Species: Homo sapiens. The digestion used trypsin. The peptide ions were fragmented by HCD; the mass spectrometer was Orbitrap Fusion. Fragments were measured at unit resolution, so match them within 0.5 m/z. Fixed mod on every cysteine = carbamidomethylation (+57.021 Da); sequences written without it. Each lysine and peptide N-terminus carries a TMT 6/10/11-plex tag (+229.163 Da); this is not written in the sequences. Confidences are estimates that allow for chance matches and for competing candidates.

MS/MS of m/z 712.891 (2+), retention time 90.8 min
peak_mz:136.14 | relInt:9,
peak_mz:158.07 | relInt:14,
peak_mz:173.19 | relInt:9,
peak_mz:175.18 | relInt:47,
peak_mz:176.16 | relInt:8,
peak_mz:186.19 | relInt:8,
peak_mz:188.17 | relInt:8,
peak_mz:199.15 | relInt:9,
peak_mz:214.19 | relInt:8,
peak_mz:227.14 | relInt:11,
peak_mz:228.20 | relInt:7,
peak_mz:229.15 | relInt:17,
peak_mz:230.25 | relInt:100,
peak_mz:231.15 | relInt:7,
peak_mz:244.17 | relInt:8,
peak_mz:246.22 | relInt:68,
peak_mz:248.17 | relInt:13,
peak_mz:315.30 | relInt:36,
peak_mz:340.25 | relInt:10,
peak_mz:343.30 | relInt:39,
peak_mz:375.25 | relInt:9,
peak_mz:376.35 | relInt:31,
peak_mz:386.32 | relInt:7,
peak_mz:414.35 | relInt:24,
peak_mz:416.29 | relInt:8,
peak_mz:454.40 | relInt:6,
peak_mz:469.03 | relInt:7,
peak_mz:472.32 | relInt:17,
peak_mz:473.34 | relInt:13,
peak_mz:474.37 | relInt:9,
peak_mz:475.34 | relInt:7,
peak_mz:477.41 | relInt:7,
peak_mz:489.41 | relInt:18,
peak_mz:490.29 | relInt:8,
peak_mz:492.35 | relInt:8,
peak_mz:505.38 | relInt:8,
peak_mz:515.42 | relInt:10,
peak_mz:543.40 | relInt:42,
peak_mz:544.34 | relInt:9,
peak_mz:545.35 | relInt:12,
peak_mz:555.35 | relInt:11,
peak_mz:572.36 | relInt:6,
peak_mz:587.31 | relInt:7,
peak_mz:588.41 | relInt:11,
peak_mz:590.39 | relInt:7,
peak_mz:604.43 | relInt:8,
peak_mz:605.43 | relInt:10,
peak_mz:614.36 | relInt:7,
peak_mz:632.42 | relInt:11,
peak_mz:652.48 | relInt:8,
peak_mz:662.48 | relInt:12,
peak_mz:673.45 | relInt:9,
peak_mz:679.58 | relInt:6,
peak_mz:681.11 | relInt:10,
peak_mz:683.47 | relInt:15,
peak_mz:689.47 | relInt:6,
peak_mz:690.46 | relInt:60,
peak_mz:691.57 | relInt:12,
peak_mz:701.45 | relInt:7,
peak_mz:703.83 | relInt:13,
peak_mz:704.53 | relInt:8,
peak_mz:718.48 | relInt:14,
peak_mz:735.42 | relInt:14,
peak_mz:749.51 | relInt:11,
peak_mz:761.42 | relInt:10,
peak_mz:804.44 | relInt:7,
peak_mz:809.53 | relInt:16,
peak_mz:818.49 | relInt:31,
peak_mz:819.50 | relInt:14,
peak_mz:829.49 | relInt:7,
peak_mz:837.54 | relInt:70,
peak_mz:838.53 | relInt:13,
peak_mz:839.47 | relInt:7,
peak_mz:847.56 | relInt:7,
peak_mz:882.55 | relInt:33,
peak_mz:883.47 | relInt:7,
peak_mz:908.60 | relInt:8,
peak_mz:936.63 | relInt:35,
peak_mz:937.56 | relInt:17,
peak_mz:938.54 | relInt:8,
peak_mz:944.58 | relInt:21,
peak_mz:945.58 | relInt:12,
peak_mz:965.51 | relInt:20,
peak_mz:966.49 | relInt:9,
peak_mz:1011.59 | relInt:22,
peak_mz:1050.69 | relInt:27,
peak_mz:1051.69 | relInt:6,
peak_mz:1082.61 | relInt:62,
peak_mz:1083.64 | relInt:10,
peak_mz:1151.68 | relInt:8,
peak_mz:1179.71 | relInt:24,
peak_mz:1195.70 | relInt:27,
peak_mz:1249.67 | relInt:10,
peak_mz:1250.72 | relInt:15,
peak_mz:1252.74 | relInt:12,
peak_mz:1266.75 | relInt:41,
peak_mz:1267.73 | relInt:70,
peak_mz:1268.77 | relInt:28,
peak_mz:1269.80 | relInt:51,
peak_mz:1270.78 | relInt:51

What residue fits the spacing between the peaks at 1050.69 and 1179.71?
The spacing comes out at 129.02. That corresponds to glutamate (E), residue mass 129.04.

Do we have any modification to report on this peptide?
No, none to report.

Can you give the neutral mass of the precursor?
Evaluating 2 × (m/z − 1.00728) gives 1423.767 Da.

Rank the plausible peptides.
LAEFFVNEAR
Match confidence: 99%

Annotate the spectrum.
175.18 (y1); 229.15 (y2-NH3); 246.22 (y2); 315.30 (a1); 343.30 (b1); 375.25 (y3); 386.32 (a2); 414.35 (b2); 472.32 (y4-NH3); 489.41 (y4); 515.42 (a3); 543.40 (b3); 544.34 (b3 13C); 588.41 (y5); 662.48 (a4); 690.46 (b4); 691.57 (b4 13C); 703.83 (parent-H2O(2+)); 735.42 (y6); 809.53 (a5); 837.54 (b5); 838.53 (b5 13C); 882.55 (y7); 883.47 (y7 13C); 908.60 (a6); 936.63 (b6); 937.56 (b6 13C); 1011.59 (y8); 1050.69 (b7); 1051.69 (b7 13C); 1082.61 (y9); 1083.64 (y9 13C); 1151.68 (a8); 1179.71 (b8); 1250.72 (b9)

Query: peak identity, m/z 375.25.
The annotation at m/z 375.25 is y3, which stands for the last 3 residues (EAR), charge 1+.